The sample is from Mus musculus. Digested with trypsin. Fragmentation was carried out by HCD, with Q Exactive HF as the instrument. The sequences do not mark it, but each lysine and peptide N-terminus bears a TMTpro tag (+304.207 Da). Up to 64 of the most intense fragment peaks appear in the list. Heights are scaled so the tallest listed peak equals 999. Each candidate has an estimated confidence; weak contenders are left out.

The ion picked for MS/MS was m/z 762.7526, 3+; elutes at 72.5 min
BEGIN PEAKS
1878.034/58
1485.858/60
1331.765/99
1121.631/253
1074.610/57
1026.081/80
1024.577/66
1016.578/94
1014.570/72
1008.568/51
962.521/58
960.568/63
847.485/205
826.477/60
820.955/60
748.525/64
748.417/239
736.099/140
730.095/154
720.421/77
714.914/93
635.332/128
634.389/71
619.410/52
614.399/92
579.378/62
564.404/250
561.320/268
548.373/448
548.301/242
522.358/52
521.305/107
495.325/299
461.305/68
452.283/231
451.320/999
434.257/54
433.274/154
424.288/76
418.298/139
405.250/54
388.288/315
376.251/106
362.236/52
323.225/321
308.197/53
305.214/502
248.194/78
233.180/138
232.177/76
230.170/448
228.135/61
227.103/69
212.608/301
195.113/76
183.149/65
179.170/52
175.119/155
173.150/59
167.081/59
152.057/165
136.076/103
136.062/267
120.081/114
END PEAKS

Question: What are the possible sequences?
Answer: QDSLVINLNRS(+79.97)NPK (prob. 99%)

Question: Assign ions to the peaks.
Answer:
451.32  y1
305.21  tag ion
548.37  y2
548.30  b2
748.42  b4
847.49  b5
433.27  b1
730.10  precursor-H3PO4 3+
635.33  b3
720.42  b10-H2O 2+
960.57  b6
820.96  b12-H3PO4 2+
1074.61  b7

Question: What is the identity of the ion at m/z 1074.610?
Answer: m/z 1074.610, ion b7, the first 7 residues (QDSLVIN), charge 1+.